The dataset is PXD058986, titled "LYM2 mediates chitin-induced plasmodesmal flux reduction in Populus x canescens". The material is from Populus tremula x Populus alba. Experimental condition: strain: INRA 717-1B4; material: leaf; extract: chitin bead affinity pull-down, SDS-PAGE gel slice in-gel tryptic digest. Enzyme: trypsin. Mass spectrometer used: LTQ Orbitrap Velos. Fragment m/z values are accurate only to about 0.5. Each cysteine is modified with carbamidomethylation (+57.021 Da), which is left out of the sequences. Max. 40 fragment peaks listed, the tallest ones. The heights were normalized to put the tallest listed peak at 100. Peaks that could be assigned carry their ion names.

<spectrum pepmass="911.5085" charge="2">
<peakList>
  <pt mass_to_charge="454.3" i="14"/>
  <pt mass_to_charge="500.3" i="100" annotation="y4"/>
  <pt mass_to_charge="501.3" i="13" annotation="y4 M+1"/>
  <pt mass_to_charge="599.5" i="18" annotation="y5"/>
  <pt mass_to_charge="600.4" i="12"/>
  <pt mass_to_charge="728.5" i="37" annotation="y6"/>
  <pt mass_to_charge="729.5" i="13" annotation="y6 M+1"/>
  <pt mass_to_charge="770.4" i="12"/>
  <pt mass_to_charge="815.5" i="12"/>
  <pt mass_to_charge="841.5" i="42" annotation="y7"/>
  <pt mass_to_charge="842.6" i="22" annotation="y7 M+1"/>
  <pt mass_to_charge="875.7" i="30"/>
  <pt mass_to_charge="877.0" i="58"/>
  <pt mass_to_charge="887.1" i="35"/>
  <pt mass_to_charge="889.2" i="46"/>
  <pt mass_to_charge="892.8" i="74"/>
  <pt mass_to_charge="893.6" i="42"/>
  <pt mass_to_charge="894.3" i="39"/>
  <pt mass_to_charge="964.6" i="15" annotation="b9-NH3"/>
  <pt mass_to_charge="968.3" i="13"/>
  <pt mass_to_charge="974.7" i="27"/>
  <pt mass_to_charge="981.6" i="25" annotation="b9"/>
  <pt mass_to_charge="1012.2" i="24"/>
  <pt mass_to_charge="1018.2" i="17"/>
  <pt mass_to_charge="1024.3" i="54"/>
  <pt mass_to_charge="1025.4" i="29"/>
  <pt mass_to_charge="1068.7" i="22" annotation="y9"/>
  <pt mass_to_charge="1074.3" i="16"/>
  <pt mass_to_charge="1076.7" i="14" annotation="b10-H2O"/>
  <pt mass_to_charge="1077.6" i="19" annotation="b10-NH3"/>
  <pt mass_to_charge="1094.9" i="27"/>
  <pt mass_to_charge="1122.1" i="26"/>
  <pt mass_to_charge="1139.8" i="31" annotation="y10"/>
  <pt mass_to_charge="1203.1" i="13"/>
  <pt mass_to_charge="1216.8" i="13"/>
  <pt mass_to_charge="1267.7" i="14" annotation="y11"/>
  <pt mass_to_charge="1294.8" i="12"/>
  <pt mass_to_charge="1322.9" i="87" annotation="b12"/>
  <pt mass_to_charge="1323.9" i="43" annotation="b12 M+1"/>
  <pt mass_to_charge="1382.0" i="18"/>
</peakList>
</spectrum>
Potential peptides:
  LDIVNQANIIEVPIS[Formyl]R (strong)
Mods: formylation on S15
Chemical formula: C80H136N22O26
Calculated monoisotopic mass: 1820.9996 Da
Explained intensity: 44%
Bond coverage: 7 of 15
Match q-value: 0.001
Neutral mass: 1821.002 Da
Order not fixed by the main ion series: L1-N5, N8-I9, P13-R16